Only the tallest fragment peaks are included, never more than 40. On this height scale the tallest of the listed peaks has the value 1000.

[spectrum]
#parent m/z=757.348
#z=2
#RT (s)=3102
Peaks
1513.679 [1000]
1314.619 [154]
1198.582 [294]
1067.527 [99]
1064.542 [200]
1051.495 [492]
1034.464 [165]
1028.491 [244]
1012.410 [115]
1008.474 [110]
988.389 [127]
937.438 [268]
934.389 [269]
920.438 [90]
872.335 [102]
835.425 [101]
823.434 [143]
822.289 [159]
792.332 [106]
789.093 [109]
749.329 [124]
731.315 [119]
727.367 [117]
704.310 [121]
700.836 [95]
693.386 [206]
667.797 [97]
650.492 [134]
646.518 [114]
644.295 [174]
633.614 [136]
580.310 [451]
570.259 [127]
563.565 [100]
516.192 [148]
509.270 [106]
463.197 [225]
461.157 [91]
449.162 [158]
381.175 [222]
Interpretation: [Carbamidomethyl]-SGNFNDEIASQFK
Certainty: 35%
Other candidates: none of these (confidence 65%)
Neutral mass: 1512.681 Da
Fragment matches:
- y9, 1051.50
- y5, 580.31
- y10, 1198.58
- b8, 934.39
- b4, 463.20
- y6, 693.39
- y9-NH3, 1034.46
- b9-NH3, 988.39
- y4, 509.27
- y8-NH3, 920.44

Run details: The proteins were cleaved with trypsin. The instrument used was timsTOF Pro.